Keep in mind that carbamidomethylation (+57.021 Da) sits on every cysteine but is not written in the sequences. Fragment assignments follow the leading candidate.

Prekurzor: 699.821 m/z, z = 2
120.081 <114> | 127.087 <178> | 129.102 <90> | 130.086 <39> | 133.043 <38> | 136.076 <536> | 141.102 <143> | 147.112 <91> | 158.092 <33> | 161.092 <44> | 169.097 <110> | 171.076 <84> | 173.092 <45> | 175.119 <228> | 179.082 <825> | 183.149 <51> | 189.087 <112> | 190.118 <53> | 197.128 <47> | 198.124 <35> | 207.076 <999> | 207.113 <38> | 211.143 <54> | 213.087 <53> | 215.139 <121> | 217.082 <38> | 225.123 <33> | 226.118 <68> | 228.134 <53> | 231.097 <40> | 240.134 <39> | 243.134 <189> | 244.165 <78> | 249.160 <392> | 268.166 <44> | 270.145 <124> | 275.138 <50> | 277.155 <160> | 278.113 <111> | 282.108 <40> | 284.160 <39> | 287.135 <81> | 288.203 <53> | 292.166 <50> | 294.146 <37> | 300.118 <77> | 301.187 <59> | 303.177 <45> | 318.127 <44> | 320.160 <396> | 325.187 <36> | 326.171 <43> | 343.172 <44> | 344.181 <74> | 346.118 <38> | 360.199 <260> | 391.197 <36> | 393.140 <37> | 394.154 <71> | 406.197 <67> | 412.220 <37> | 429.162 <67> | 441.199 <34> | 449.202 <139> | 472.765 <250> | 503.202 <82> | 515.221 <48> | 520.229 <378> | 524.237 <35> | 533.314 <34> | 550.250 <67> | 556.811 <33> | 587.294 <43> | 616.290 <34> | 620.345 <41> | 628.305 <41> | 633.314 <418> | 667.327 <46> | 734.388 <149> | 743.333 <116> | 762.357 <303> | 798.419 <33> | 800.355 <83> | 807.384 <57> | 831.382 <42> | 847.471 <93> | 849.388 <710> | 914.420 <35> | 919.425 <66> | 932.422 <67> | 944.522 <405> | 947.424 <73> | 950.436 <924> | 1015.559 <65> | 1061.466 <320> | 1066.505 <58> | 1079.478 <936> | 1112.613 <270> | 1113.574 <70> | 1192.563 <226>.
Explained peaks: 133.04 -> immonium C(cam), 136.08 -> immonium Y, 158.09 -> y1-NH3, 161.09 -> int TS-CO, 171.08 -> int TS-H2O, 175.12 -> y1, 179.08 -> a1, 189.09 -> int TS, 207.08 -> b1, 213.09 -> int ET-H2O, 215.14 -> int IE-CO, 217.08 -> int SE, 225.12 -> int IE-H2O, 231.10 -> int ET, 243.13 -> int IE, 292.17 -> a2, 300.12 -> int ETS-H2O, 303.18 -> y3, 318.13 -> int ETS, 320.16 -> b2, 326.17 -> int IET-H2O, 343.17 -> y4-NH3, 344.18 -> int IET, 346.12 -> int CGGA, 360.20 -> y4, 449.20 -> b3, 503.20 -> y5-NH3, 520.23 -> y5, 550.25 -> b4, 616.29 -> y6-NH3, 633.31 -> y6, 762.36 -> y7, 831.38 -> y8-H2O, 849.39 -> y8, 932.42 -> y9-H2O, 950.44 -> y9, 1061.47 -> y10-H2O, 1079.48 -> y10, 1192.56 -> y11
Call: [+43.0058]-YIETSELCGGAR
Posterior probability: 99%
Chemical formula: C57H91N17O22S
Intensity explained: 64%
Cleavages seen: 10 of 11
Protein: Dynamin-1-like protein (DNM1L, O00429)
Residues: 354-365
Protein's organism: Homo sapiens
Observed mass: 1397.627 Da

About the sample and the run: Species: Homo sapiens. Experimental condition: clinical group: histologically normal; time: adult; material: monocytes; extract: basic reversed-phase peptide fractionation; method: basic reversed-phase fractionation, LTQ Orbitrap Elite; fraction: 22. Proteins were subjected to digestion with trypsin. The peptide ions were fragmented by HCD.